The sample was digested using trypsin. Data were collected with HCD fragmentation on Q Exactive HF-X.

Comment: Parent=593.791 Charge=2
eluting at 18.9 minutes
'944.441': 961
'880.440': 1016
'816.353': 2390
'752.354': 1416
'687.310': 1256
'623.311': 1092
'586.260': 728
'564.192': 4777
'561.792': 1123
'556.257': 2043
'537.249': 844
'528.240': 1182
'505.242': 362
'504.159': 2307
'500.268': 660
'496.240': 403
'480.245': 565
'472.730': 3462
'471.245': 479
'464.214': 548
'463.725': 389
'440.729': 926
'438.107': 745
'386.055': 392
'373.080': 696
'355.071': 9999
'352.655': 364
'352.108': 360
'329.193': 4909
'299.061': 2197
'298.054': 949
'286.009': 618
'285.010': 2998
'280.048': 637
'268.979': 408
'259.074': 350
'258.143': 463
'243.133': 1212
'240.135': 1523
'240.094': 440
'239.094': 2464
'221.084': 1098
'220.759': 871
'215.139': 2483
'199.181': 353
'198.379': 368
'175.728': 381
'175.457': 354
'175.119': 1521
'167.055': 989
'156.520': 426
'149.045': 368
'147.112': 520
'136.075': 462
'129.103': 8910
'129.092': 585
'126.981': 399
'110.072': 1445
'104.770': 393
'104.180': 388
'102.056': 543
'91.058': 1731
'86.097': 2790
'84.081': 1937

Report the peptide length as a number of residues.
9 residues.

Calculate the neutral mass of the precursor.
(m/z − 1.00728) × 2 = 1185.567 Da.

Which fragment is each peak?
y1 175.12 | y4 586.26 | y5 687.31 | y6 816.35 | y7 944.44 | y7(2+) 472.73 | y8(2+) 537.25 | b2 243.13 | b4 500.27 | y5-CH4SO 623.31 | y6-CH4SO 752.35 | y7-CH4SO(2+) 440.73 | y7-H2O(2+) 463.73 | y7-NH3(2+) 464.21 | y8-H2O(2+) 528.24 | a2 215.14 | prec-CH4SO(2+) 561.79 | immonium K-NH3 84.08 | immonium L/I 86.10 | immonium E 102.06 | immonium Y 136.08

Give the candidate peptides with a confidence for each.
LEKETTM[Oxidation]YR
Est. probability: 0.99